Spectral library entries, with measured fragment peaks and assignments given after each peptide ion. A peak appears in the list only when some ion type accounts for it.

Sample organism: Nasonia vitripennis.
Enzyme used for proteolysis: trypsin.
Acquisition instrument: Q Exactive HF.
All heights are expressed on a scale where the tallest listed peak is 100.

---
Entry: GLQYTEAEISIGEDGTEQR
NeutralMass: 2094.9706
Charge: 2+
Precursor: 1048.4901
x: [171.113, 175.119, 242.151, 292.128, 299.171, 303.176, 590.291, 674.310, 692.324, 745.343, 763.360, 834.359, 891.378, 1004.463, 1091.492, 1204.577, 1315.622, 1333.616, 1404.661, 1515.675, 1533.703, 1634.749]
rel: [11, 12, 3, 4, 26, 14, 35, 9, 4, 4, 5, 9, 78, 25, 100, 43, 4, 37, 38, 5, 20, 28]
ann: ["b2", "y1", "internal-LQ", "internal-QY", "b3", "y2", "y5", "b6-H2O", "b6", "b7-H2O", "b7", "y7", "y8", "y9", "y10", "y11", "y12-H2O", "y12", "y13", "y14-H2O", "y14", "y15"]
Certainty: 99%

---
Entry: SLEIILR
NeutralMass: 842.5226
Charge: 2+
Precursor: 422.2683
x: [84.045, 86.097, 102.055, 129.113, 158.092, 173.128, 175.119, 199.180, 201.123, 215.138, 225.123, 227.175, 243.133, 271.175, 288.203, 330.165, 384.256, 401.286, 514.370, 625.398, 643.412]
rel: [5, 82, 5, 1, 3, 100, 29, 7, 30, 6, 2, 3, 5, 5, 13, 5, 1, 18, 23, 3, 27]
ann: ["imm(E-H2O)", "imm(L/I)", "imm(E)", "imm(R)", "y1-NH3", "a2", "y1", "internal-II-CO", "b2", "internal-LE-CO", "internal-LE-H2O", "internal-II", "internal-LE", "y2-NH3", "y2", "b3", "y3-NH3", "y3", "y4", "y5-H2O", "y5"]
Certainty: 99%